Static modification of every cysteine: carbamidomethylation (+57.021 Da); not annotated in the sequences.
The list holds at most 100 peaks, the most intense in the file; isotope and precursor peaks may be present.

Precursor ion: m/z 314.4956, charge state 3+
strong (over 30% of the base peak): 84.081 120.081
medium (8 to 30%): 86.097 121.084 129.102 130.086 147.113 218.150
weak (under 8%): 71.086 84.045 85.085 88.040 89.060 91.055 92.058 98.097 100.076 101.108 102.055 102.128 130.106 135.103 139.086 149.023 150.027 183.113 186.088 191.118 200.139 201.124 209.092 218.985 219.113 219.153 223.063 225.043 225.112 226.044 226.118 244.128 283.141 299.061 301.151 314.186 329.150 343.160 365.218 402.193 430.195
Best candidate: DKGEFFAK
Conf.: high, 99%
Formula: C44H64N10O13; Calculated monoisotopic mass: 940.4654 Da; Share of listed intensity explained: 78%; Source protein: UPF0325 protein KPN78578_01770 (KPN78578_01770, A6T4W7); Organism: Klebsiella pneumoniae; Residues whose order the peaks leave open: D1-K2
Peak labels: imm E-H2O 84.045 | imm K-NH3 84.081 | imm K-NH3 iso1 85.085 | a1 88.040 | imm K 101.108 | imm E 102.055 | imm F 120.081 | imm F iso1 121.084 | y1-H2O 129.102 | y1-NH3 130.086 | y1-H2O iso1 130.106 | y1 147.113 | y3²⁺ 183.113 | int. FA-CO 191.118 | y2-H2O 200.139 | y2-NH3 201.124 | y2 218.150 | int. FA 219.113 | y2 iso1 219.153 | b2-H2O 226.118 | b2 244.128 | b3-H2O 283.141 | b3 301.151 | y3 365.218 | b4 430.195

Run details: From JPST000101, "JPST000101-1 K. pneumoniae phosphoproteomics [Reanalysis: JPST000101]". The specimen is from Klebsiella pneumoniae. Sample conditions: extract: phosphopeptide enrichment. Digestion enzyme: trypsin. Data acquired on TripleTOF 5600.